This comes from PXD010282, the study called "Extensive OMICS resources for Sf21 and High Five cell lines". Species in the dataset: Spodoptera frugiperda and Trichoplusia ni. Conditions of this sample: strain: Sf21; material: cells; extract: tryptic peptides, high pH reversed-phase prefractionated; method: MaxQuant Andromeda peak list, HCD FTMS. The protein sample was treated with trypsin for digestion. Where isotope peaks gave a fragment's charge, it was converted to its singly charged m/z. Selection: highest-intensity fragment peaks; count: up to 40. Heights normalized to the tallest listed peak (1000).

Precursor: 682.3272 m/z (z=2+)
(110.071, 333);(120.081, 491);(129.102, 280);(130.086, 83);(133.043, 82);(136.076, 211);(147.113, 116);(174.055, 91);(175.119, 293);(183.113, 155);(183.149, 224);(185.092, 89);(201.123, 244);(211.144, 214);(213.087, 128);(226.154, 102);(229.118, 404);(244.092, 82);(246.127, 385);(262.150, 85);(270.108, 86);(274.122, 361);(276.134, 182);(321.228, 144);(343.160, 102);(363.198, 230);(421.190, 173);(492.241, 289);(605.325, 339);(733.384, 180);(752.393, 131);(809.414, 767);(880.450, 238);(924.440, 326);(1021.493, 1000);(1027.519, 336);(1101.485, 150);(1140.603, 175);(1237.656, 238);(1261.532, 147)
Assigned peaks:
- Imm-F, 120.081
- y1, 175.119
- int. PN(+0.98)-CO, 185.092
- a2, 201.123
- int. PN(+0.98), 213.087
- b2, 229.118
- y2, 262.150
- int. PN(+0.98)G, 270.108
- b3, 343.160
- y3, 363.198
- y4, 492.241
- y5, 605.325
- y6, 752.393
- y7, 809.414
- y8, 924.440
- y9, 1021.493
Hits:
1) LDNPN(+0.98)GFIETSR - 99%
Molecular formula: C58H90N16O22
Calculated monoisotopic mass: 1362.6416 Da
Matched intensity: 52%
Backbone bonds with an ion: 10 of 11
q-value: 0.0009